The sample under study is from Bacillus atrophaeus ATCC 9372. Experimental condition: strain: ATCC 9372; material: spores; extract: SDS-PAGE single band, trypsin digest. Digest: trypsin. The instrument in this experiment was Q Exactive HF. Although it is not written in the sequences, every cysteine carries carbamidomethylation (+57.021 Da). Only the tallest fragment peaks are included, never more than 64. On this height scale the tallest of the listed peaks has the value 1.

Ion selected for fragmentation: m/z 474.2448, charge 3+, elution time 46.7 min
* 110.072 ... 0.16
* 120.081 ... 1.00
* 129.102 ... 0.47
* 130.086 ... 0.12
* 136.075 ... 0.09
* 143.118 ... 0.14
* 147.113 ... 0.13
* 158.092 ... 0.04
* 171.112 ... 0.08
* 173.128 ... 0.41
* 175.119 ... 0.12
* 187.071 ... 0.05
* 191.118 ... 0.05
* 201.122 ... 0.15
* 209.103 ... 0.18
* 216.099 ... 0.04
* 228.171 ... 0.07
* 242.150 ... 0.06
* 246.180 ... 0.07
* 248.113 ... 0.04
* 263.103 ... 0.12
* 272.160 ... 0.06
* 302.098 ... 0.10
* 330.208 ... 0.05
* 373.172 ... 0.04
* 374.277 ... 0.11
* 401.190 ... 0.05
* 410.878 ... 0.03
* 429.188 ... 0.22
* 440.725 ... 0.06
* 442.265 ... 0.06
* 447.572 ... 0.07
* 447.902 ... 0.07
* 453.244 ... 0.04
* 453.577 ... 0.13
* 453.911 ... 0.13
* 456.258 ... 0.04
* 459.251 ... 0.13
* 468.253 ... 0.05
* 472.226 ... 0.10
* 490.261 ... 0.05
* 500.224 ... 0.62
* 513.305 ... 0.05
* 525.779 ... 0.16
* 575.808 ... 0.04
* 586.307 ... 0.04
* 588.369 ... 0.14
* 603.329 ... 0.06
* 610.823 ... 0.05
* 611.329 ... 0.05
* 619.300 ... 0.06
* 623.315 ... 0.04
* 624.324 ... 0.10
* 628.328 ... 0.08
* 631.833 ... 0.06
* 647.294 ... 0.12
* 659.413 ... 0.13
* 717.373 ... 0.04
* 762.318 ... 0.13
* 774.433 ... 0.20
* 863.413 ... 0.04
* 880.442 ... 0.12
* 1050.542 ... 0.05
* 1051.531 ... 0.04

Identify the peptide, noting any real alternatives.
HAGYAFDADVKVK
How sure: confident, 99%
Next best: nothing close

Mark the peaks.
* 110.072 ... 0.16 [immonium H]
* 120.081 ... 1.00 [immonium F]
* 129.102 ... 0.47 [y1-18]
* 130.086 ... 0.12 [y1-17]
* 136.075 ... 0.09 [immonium Y]
* 143.118 ... 0.14 [none]
* 147.113 ... 0.13 [y1]
* 158.092 ... 0.04 [none]
* 171.112 ... 0.08 [none]
* 173.128 ... 0.41 [none]
* 175.119 ... 0.12 [none]
* 187.071 ... 0.05 [int DA]
* 191.118 ... 0.05 [none]
* 201.122 ... 0.15 [none]
* 209.103 ... 0.18 [b2]
* 216.099 ... 0.04 [none]
* 228.171 ... 0.07 [y2-18]
* 242.150 ... 0.06 [none]
* 246.180 ... 0.07 [y2]
* 248.113 ... 0.04 [b3-18]
* 263.103 ... 0.12 [int FD]
* 272.160 ... 0.06 [none]
* 302.098 ... 0.10 [int DAD]
* 330.208 ... 0.05 [y6^2+]
* 373.172 ... 0.04 [none]
* 374.277 ... 0.11 [y3]
* 401.190 ... 0.05 [a4]
* 410.878 ... 0.03 [none]
* 429.188 ... 0.22 [b4]
* 440.725 ... 0.06 [none]
* 442.265 ... 0.06 [none]
* 447.572 ... 0.07 [none]
* 447.902 ... 0.07 [none]
* 453.244 ... 0.04 [none]
* 453.577 ... 0.13 [none]
* 453.911 ... 0.13 [none]
* 456.258 ... 0.04 [none]
* 459.251 ... 0.13 [none]
* 468.253 ... 0.05 [none]
* 472.226 ... 0.10 [a5]
* 490.261 ... 0.05 [none]
* 500.224 ... 0.62 [b5]
* 513.305 ... 0.05 [none]
* 525.779 ... 0.16 [none]
* 575.808 ... 0.04 [none]
* 586.307 ... 0.04 [none]
* 588.369 ... 0.14 [y5]
* 603.329 ... 0.06 [none]
* 610.823 ... 0.05 [none]
* 611.329 ... 0.05 [none]
* 619.300 ... 0.06 [a6]
* 623.315 ... 0.04 [none]
* 624.324 ... 0.10 [none]
* 628.328 ... 0.08 [none]
* 631.833 ... 0.06 [none]
* 647.294 ... 0.12 [b6]
* 659.413 ... 0.13 [y6]
* 717.373 ... 0.04 [none]
* 762.318 ... 0.13 [b7]
* 774.433 ... 0.20 [y7]
* 863.413 ... 0.04 [none]
* 880.442 ... 0.12 [none]
* 1050.542 ... 0.05 [none]
* 1051.531 ... 0.04 [none]
Likely interfering peptide: SLAVAVYNHYKR, charge 3, m/z 474.26; its peaks: 175.119 [y1], 201.122 [b2], 272.160 [b3], 442.265 [b5], 880.442 [y6], 1050.542 [y8]